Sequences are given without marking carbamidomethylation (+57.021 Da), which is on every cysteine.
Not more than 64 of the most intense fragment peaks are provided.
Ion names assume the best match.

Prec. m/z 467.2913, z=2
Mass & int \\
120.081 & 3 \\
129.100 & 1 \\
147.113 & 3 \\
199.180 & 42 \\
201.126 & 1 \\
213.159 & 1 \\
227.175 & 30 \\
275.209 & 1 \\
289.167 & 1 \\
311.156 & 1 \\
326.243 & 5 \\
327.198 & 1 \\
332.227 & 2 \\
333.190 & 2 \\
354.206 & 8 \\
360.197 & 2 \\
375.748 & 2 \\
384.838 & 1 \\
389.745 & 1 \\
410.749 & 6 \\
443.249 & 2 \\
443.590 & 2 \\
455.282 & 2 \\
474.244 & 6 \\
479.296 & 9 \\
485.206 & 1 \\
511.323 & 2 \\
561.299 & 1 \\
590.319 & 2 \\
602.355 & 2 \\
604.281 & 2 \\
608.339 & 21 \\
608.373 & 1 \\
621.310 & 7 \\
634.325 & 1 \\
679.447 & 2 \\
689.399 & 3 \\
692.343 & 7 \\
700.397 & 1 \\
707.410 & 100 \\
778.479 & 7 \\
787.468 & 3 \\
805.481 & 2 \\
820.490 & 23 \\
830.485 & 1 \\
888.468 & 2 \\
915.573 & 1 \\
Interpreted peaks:
147.113	y1
275.209	y2
332.227	y3
479.296	y4
608.339	y5
707.410	y6
354.206	y6++
820.490	y7
410.749	y7++
227.175	b2
326.243	b3
455.282	b4
602.355	b5
787.468	b7
689.399	y6-H2O
199.180	a2
213.159	internal LV
333.190	internal FGK
120.081	immonium F
Top candidate: LLVEFGKK
Assignment confidence: firm, 99%
PTMs: none
Precursor error: -1.6 ppm
Share of listed intensity explained: 81%
Backbone bonds with an ion: 7 of 7
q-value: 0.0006
Residues whose order the peaks leave open: none

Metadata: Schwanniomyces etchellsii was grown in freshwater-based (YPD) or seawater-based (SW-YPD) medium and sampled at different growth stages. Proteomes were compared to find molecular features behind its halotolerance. Enzymatic digestion was performed using trypsin. What were the spectra measured on? TripleTOF 6600+.